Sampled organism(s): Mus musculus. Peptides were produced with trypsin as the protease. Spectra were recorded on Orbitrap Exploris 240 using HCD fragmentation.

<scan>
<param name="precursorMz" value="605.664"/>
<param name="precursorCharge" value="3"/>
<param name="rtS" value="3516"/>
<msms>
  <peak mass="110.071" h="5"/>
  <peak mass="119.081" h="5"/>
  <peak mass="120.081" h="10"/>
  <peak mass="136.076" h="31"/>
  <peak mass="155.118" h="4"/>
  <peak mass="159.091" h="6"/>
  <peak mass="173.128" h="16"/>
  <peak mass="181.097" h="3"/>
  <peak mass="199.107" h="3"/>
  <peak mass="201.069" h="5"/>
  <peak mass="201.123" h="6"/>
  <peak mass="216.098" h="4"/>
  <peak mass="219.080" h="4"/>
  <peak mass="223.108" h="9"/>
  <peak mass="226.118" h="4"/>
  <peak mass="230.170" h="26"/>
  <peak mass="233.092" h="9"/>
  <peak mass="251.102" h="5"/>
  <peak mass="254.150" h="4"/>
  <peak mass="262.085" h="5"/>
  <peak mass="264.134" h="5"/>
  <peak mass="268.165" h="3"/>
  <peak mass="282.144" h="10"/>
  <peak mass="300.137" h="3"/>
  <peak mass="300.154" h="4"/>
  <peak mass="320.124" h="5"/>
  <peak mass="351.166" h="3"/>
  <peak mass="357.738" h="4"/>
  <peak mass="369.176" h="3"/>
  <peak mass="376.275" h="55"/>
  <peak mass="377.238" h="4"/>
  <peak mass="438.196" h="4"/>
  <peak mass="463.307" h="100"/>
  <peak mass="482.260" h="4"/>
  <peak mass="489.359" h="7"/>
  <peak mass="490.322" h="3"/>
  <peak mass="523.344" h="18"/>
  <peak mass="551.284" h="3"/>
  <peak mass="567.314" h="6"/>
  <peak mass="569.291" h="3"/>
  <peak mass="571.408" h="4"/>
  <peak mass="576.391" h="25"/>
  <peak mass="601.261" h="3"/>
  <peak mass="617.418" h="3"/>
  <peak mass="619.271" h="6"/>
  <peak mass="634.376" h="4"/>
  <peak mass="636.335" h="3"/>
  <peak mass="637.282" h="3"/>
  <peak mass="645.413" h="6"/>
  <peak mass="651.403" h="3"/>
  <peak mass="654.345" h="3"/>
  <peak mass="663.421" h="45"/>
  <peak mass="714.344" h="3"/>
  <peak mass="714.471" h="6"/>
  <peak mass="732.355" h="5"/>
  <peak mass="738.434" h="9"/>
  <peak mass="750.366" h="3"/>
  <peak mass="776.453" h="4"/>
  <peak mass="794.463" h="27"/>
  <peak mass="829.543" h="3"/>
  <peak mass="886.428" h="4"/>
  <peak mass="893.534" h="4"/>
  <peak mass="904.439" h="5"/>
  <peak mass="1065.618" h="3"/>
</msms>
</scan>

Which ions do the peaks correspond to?
* 376.28 = y1
* 463.31 = y2
* 576.39 = y3
* 663.42 = y4
* 794.46 = y5
* 893.53 = y6
* 1065.62 = y8
* 251.10 = b2
* 637.28 = b6
* 750.37 = b7
* 645.41 = y4-H2O
* 776.45 = y5-H2O
* 233.09 = b2-H2O
* 320.12 = b3-H2O
* 619.27 = b6-H2O
* 732.36 = b7-H2O
* 904.44 = b9-H2O
* 223.11 = a2
* 173.13 = int TV-CO
* 181.10 = int PT-H2O
* 199.11 = int PT
* 201.07 = int MS-H2O
* 201.12 = int TV
* 219.08 = int MS
* 282.14 = int PTT-H2O
* 300.15 = int PTT
* 136.08 = imm Y
* 230.17 = cleaved tag

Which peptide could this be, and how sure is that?
YSSPTTIATVMSLSK[TMT6plex] (0.99)

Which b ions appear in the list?
b2, b6 and b7.

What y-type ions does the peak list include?
y1, y2, y3, y4, y5, y6 and y8.

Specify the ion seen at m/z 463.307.
The signal at m/z 463.307 is annotated y2: the last 2 residues (SK), charge 1+.

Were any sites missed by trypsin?
The peptide contains none.